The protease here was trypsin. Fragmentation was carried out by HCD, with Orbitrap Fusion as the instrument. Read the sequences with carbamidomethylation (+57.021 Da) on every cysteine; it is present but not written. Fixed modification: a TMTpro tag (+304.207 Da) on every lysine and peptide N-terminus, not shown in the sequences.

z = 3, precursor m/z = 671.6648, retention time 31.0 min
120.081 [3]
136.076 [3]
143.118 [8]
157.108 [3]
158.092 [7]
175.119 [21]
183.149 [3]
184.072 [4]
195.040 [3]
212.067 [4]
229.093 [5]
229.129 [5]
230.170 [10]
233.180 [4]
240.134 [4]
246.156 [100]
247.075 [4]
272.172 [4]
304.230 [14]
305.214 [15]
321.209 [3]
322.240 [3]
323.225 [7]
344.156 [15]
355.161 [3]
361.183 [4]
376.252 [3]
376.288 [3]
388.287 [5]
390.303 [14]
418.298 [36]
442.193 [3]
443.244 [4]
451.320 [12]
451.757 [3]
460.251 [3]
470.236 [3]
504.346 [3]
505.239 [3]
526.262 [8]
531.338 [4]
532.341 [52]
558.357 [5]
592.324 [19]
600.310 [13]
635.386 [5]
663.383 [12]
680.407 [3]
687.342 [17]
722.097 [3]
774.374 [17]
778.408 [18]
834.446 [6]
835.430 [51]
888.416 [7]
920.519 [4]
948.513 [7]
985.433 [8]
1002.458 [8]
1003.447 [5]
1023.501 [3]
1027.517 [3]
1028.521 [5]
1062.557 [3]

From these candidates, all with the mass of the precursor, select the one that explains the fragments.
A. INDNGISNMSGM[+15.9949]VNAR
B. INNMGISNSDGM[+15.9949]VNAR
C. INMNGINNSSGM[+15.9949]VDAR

Option C. Count of matched b and y ions: 4 for A, 5 for B and 8 for C.

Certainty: 0.99
Peak annotations: 175.119 -> y1, 246.156 -> y2, 361.183 -> y3, 460.251 -> y4, 418.298 -> b1, 532.341 -> b2, 663.383 -> b3, 834.446 -> b5, 157.108 -> y1-18, 158.092 -> y1-17, 229.129 -> y2-17, 344.156 -> y3-17, 600.310 -> y6-64, 687.342 -> y7-64, 774.374 -> y8-64, 888.416 -> y9-64, 1002.458 -> y10-64, 390.303 -> a1, 504.346 -> a2, 635.386 -> a3, 229.093 -> int. NN, 305.214 -> cleaved tag